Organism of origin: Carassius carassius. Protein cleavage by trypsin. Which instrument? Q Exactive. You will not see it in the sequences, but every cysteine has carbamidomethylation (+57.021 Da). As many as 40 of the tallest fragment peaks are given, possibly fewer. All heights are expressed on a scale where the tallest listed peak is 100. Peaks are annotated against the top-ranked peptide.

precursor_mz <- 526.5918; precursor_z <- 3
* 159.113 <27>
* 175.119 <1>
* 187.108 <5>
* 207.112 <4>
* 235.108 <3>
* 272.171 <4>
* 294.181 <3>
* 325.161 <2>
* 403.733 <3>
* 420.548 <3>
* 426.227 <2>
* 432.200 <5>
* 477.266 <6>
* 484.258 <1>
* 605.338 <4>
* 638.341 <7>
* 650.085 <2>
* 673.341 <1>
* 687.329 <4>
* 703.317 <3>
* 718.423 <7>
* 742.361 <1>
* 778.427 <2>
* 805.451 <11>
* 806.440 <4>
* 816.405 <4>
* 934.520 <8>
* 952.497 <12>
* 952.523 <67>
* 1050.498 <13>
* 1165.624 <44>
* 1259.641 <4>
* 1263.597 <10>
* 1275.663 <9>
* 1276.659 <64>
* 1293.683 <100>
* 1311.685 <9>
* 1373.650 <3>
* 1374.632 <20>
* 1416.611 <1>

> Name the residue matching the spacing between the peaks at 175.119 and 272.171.
Peak-to-peak difference 97.052; matches proline (P), residue mass 97.053.

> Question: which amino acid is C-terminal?
R, arginine.

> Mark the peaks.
{"1293.68": "y11-98", "1165.62": "y10-98", "159.11": "a2", "1374.63": "y11-17", "952.50": "y8-98", "1263.60": "y10", "187.11": "b2", "432.20": "y3", "687.33": "y11-18^2+", "272.17": "y2", "1373.65": "y11-18", "673.34": "y5", "175.12": "y1", "742.36": "y6-98"}

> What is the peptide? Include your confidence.
1) SVQGRPLS(ph)QLCPR (near certain)